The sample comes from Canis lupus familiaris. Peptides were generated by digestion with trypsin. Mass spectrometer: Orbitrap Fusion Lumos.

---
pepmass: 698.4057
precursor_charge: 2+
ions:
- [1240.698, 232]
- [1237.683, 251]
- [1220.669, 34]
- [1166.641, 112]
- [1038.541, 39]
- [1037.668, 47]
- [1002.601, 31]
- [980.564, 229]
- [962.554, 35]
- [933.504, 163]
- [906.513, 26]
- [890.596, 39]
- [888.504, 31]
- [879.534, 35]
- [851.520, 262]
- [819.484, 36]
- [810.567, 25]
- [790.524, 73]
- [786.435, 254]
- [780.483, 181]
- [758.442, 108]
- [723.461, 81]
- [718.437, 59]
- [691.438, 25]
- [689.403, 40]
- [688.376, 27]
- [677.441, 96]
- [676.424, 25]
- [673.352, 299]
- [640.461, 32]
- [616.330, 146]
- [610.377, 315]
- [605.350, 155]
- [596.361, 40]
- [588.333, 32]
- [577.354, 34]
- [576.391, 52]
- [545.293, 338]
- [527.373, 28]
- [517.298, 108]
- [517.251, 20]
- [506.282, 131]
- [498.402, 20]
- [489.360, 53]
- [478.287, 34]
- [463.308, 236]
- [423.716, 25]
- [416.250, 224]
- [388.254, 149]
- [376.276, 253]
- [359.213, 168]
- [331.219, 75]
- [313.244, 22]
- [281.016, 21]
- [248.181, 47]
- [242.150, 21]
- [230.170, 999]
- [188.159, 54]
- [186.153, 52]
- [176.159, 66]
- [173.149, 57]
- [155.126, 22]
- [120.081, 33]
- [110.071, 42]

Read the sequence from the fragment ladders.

The precursor has m/z 698.4057 and charge 2+, which gives a neutral mass of 1394.797 Da.

From the C-terminus, the y series, with water plus one proton (19.018) as its origin:
y1 376.276: +357.258 = K(+229.16)
y2 463.308: +87.032 = S
y3 610.377: +147.069 = F
y4 723.461: +113.084 = L/I
y5 780.483: +57.022 = G
y6 851.520: +71.037 = A
y7 980.564: +129.044 = E
What is left from the last y ion to MH+: 415.24 = W with the terminal +229.16

Beginning at a proton (1.007), read the b ions from the N-terminus:
b1 416.250: +415.243 = W with the terminal +229.16
b2 545.293: +129.043 = E
b3 616.330: +71.037 = A
b4 673.352: +57.022 = G
b5 786.435: +113.083 = L/I
b6 933.504: +147.069 = F
How far from the last b ion to MH+ minus water? 444.29 = a gap that fits K(+229.16) + S (order open)

Answer: the peptide is (+229.16)-WEAGIFSK(+229.16), with calculated mass 1394.796 Da. Caveat: nothing in these steps tells L from I.

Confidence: 99%
Peak annotations: 376.276: y1, 463.308: y2, 610.377: y3, 723.461: y4, 780.483: y5, 851.520: y6, 980.564: y7, 416.250: b1, 545.293: b2, 616.330: b3, 673.352: b4, 786.435: b5, 933.504: b6, 962.554: y7-H2O, 388.254: a1, 517.298: a2, 588.333: a3, 758.442: a5, 689.403: precursor-H2O²⁺, 242.150: int. AGI, 120.081: Imm-F, 230.170: cleaved tag